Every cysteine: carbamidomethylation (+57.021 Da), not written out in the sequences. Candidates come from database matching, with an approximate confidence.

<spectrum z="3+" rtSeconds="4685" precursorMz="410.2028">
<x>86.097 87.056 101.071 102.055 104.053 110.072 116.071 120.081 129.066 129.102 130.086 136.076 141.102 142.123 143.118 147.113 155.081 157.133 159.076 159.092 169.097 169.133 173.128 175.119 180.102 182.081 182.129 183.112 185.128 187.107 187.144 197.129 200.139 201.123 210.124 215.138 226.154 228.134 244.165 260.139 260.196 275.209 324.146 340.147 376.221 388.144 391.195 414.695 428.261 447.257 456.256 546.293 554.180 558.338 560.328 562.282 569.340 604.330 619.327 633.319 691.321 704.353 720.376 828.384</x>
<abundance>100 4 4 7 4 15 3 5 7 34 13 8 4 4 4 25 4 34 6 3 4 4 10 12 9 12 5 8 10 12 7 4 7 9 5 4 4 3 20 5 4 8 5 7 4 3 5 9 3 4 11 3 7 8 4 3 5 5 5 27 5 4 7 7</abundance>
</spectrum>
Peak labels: y1+ at 147.113, y2+ at 275.209, y4+ at 447.257, y5+ at 562.282, y6+ at 691.321, y7+ at 828.384, y7++ at 414.695, b2+ at 215.138, y1-H2O+ at 129.102, y1-NH3+ at 130.086, y3-NH3++ at 187.107, b2-H2O+ at 197.129, a2+ at 187.144, L/I immonium at 86.097, E immonium at 102.055, H immonium at 110.072, W immonium at 159.092
Rank 1: LTWHEDGDKK
Confidence in the match: 99%
Modified residues: none | Calculated monoisotopic mass: 1227.5884 Da | Mass error: -1.5 ppm | Bond coverage: 7 of 9 | Protein's organism: Danio rerio | Residues whose order the peaks leave open: L1-T2, G7-D8

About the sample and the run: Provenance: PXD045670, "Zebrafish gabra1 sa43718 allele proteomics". Species sampled: Danio rerio. The peptides come from proteins digested with trypsin. MS used: Q Exactive.